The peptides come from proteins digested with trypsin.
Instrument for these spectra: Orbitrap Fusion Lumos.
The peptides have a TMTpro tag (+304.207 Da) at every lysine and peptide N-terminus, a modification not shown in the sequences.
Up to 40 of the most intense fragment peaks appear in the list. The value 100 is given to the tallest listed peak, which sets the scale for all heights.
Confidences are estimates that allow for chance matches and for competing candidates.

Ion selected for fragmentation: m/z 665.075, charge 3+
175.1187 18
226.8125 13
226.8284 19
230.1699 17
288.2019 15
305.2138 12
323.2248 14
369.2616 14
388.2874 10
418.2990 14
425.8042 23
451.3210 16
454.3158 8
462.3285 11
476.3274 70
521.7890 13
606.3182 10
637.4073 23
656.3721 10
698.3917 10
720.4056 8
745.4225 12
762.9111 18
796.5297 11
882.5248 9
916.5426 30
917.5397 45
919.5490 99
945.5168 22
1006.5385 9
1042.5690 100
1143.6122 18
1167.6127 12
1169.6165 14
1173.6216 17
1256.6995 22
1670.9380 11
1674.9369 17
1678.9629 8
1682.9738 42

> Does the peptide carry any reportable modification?
Negative.

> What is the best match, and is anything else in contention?
1) KLTPPQISTLMR (99%)

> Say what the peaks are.
175.12 y1, 720.41 y6, 945.52 y8, 1042.57 y9, 521.79 y9++, 1143.61 y10, 1256.70 y11, 369.26 b1++, 425.80 b2++, 476.33 b3++, 637.41 b6++, 305.21 cleaved tag

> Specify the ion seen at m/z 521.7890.
m/z: 521.7890 | Ion: y9++ | Description: the last 9 residues (PPQISTLMR), charge 2+

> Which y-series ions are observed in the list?
y1, y6, y8, y9, y10 and y11.

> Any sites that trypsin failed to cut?
Missed sites: 1, after K1.